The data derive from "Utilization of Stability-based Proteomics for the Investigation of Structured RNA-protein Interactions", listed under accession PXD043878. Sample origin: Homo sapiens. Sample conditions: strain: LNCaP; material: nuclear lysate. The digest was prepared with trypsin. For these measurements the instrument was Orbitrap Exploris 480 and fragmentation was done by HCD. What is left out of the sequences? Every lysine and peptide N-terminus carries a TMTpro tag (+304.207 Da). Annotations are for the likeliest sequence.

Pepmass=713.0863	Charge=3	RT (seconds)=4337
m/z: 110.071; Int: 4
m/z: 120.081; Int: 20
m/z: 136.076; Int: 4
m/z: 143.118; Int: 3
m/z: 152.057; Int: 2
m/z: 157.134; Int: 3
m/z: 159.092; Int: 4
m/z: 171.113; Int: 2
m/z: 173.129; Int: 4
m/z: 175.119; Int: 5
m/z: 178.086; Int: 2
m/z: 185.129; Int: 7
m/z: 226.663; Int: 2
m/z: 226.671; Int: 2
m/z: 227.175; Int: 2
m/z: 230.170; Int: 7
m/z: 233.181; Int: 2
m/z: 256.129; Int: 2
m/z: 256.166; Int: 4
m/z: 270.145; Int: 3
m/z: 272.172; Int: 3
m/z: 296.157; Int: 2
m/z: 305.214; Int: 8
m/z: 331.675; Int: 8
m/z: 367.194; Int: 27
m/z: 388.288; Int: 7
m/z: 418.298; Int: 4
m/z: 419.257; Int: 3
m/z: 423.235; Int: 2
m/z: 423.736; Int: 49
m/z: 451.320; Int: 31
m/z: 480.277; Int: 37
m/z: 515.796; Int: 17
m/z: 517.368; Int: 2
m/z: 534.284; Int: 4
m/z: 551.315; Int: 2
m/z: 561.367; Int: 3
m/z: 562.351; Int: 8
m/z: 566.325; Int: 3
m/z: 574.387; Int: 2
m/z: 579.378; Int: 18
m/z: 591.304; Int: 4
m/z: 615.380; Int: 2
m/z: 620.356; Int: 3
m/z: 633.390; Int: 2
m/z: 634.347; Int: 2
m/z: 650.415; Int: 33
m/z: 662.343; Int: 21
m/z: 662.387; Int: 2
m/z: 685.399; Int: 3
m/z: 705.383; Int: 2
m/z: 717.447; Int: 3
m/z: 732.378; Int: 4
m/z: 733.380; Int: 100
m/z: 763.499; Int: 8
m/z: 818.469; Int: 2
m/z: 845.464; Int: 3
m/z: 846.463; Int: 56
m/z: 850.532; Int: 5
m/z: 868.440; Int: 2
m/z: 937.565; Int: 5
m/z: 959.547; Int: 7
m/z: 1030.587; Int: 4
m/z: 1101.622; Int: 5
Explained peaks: y1 +K = 451.320; y2 +Q = 579.378; y3 +A = 650.415; y4 +I = 763.499; y5 +S = 850.532; y6 +S = 937.565; b1 +N = 419.257; b2 +D = 534.284; b3 +G = 591.304; b4 +A = 662.343; b5 +A = 733.380; b6 +I = 846.463; b7 +L = 959.547; b8 +A = 1030.587; b9 +A = 1101.622; y2-H2O = 561.367; y2-NH3 = 562.351; y3-NH3 = 633.390; a4 = 634.347; a5 = 705.383; a6 = 818.469; int(AV-CO) = 143.118; int(AI-CO) = 157.134; int(AV) = 171.113; int(AI) = 185.129; int(IL) = 227.175; int(AAI) = 256.166; intact tag = 305.214
Possible peptides:
  NDGAAILAAVSSIAQK [0.99]
Molecular formula: C81[13C]14H163N21[15N]4O29
Precursor error: -1.4 ppm
Cleavages seen: 15 of 15
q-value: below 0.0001
Protein: NADH-ubiquinone oxidoreductase 75 kDa subunit, mitochondrial (NDUFS1, P28331)
Residues: 484-499
Precursor neutral mass: 2136.237 Da